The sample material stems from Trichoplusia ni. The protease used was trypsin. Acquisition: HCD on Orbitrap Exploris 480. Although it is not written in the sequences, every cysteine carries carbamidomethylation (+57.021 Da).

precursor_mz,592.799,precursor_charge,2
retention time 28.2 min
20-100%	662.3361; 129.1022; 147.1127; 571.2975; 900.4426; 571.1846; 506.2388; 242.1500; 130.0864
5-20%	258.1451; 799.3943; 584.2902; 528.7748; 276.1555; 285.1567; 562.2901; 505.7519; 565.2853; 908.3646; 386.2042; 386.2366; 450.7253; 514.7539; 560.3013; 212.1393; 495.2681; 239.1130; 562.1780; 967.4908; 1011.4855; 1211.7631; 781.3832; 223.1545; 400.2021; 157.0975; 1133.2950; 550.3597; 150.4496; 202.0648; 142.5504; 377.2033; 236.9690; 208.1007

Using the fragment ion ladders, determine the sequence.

Converting the precursor at m/z 592.799 (2+) to neutral mass gives 1183.583 Da.

From the C-terminus, the y series, with water plus one proton (19.018) as its origin:
y1 147.1127: +128.0949 = K
y2 276.1555: +129.0428 = E
y3 377.2033: +101.0478 = T
y5 565.2853: +188.0820 = possibly S + T
y6 662.3361: +97.0508 = P
y7 799.3943: +137.0582 = H
y8 900.4426: +101.0483 = T
From the end of the y ladder to the whole peptide (MH+): 284.15 = possibly Q + R

We read the b series from the N-terminus, starting from a proton (1.007):
b(n) 157.0975: +156.0902 = possibly R, or G + V
b(n) 285.1567: +128.0592 = Q
b(n) 386.2042: +101.0475 = T

Sequence with mass gaps: {156.0902}QTHP{188.0820}TEK.

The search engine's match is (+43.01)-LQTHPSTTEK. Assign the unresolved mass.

156.0902: (+43.01)-L, 156.090 by calculation
188.0820: ST, 188.080 by calculation
Calculated mass 1183.583 Da; observed 1183.583 Da.

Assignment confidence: 90%
Peak identities:
129.1022 a1
130.0864 y1-NH3
147.1127 y1
157.0975 b1
239.1130 internal TH
258.1451 y2-H2O
276.1555 y2
285.1567 b2
377.2033 y3
386.2042 b3
400.2021 y7++
450.7253 y8++
505.7519 y9-H2O++
506.2388 b4-NH3
514.7539 y9++
565.2853 y5
584.2902 precursor-NH3++
662.3361 y6
781.3832 y7-H2O
799.3943 y7
900.4426 y8